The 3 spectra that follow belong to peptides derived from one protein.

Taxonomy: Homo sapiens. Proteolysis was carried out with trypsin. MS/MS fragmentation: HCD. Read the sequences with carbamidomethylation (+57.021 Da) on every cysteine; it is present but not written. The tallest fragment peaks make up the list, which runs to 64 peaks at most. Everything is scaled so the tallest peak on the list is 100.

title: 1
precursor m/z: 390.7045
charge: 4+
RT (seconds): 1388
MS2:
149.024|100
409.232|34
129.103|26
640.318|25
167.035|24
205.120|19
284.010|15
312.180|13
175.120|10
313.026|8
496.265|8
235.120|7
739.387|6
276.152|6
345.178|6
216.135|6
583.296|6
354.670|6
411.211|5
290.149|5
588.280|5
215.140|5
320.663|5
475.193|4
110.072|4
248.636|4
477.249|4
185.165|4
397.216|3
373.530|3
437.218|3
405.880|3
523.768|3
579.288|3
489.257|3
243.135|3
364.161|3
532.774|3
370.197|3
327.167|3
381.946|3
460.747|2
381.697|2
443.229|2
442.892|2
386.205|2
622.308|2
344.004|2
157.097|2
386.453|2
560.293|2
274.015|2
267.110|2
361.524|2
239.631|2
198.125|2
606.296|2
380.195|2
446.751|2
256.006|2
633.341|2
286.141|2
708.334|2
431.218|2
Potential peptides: {"SKEPHELVGSSPHR": "99%"}
Annotation:
| m/z | ion |
|---|---|
| 175.120 | y1 |
| 312.180 | y2 |
| 409.232 | y3 |
| 205.120 | y3^2 |
| 496.265 | y4 |
| 248.636 | y4^2 |
| 583.296 | y5 |
| 640.318 | y6 |
| 320.663 | y6^2 |
| 739.387 | y7 |
| 370.197 | y7^2 |
| 373.530 | y10^3 |
| 405.880 | y11^3 |
| 216.135 | b2 |
| 345.178 | b3 |
| 579.288 | b5 |
| 290.149 | b5^2 |
| 708.334 | b6 |
| 354.670 | b6^2 |
| 411.211 | b7^2 |
| 460.747 | b8^2 |
| 489.257 | b9^2 |
| 532.774 | b10^2 |
| 239.631 | y4-H2O^2 |
| 622.308 | y6-H2O |
| 198.125 | b2-H2O |
| 327.167 | b3-H2O |
| 523.768 | b10-H2O^2 |
| 386.205 | prec-H2O^4 |
| 386.453 | prec-NH3^4 |
| 129.103 | int. VG-CO |
| 157.097 | int. VG |
| 215.140 | int. EL-CO |
| 235.120 | int. PH |
| 243.135 | int. EL |
| 267.110 | int. HE |
| 364.161 | int. EPH |
| 380.195 | int. HEL |
| 477.249 | int. PHEL |
| 633.341 | int. PHELVG |
| 110.072 | immonium H |

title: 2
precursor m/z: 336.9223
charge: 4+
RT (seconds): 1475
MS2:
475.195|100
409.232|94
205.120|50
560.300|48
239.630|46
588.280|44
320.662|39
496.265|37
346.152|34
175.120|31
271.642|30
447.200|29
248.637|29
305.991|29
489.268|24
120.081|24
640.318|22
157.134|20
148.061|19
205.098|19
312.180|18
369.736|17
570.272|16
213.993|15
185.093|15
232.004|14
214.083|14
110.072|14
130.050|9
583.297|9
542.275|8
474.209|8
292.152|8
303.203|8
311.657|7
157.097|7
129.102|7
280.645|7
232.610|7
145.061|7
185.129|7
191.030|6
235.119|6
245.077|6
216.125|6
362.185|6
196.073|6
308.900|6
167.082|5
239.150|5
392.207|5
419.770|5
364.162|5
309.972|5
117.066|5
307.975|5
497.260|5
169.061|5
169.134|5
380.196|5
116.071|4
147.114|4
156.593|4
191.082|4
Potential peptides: {"EPHELVGSSPHR": "99%"}
Annotation:
| m/z | ion |
|---|---|
| 175.120 | y1 |
| 312.180 | y2 |
| 156.593 | y2^2 |
| 409.232 | y3 |
| 205.120 | y3^2 |
| 496.265 | y4 |
| 248.637 | y4^2 |
| 583.297 | y5 |
| 292.152 | y5^2 |
| 640.318 | y6 |
| 320.662 | y6^2 |
| 364.162 | b3 |
| 392.207 | y3-NH3 |
| 239.630 | y4-H2O^2 |
| 311.657 | y6-H2O^2 |
| 346.152 | b3-H2O |
| 475.195 | b4-H2O |
| 588.280 | b5-H2O |
| 117.066 | int. GS-CO |
| 129.102 | int. VG-CO |
| 145.061 | int. GS |
| 157.097 | int. VG |
| 167.082 | int. SP-H2O |
| 185.093 | int. SP |
| 235.119 | int. PH |
| 362.185 | int. HEL-H2O |
| 380.196 | int. HEL |
| 110.072 | immonium H |

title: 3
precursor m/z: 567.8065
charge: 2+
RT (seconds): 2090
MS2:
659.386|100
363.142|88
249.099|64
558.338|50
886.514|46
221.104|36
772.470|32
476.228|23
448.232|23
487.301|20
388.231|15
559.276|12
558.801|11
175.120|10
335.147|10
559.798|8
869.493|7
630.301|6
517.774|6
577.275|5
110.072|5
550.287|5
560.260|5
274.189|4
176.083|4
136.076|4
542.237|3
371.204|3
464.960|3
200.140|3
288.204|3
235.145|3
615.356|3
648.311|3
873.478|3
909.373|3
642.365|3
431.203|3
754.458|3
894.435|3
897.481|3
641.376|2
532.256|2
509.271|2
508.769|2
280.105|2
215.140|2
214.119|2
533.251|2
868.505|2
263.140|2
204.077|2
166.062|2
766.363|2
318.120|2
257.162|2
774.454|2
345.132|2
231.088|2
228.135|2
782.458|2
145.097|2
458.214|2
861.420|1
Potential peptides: {"[-17.0265]-QHNLTAVNVR": "99%"}
Annotation:
| m/z | ion |
|---|---|
| 175.120 | y1 |
| 274.189 | y2 |
| 388.231 | y3 |
| 487.301 | y4 |
| 558.338 | y5 |
| 659.386 | y6 |
| 772.470 | y7 |
| 886.514 | y8 |
| 249.099 | b2 |
| 363.142 | b3 |
| 476.228 | b4 |
| 577.275 | b5 |
| 648.311 | b6 |
| 861.420 | b8 |
| 257.162 | y2-NH3 |
| 371.204 | y3-NH3 |
| 641.376 | y6-H2O |
| 642.365 | y6-NH3 |
| 754.458 | y7-H2O |
| 868.505 | y8-H2O |
| 869.493 | y8-NH3 |
| 231.088 | b2-H2O |
| 345.132 | b3-H2O |
| 458.214 | b4-H2O |
| 630.301 | b6-H2O |
| 221.104 | a2 |
| 335.147 | a3 |
| 448.232 | a4 |
| 558.801 | prec-H2O^2 |
| 200.140 | int. NL-CO |
| 214.119 | int. VN |
| 215.140 | int. LT |
| 228.135 | int. NL |
| 110.072 | immonium H |

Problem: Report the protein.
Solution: GON-4-like protein (GON4L, Q3T8J9).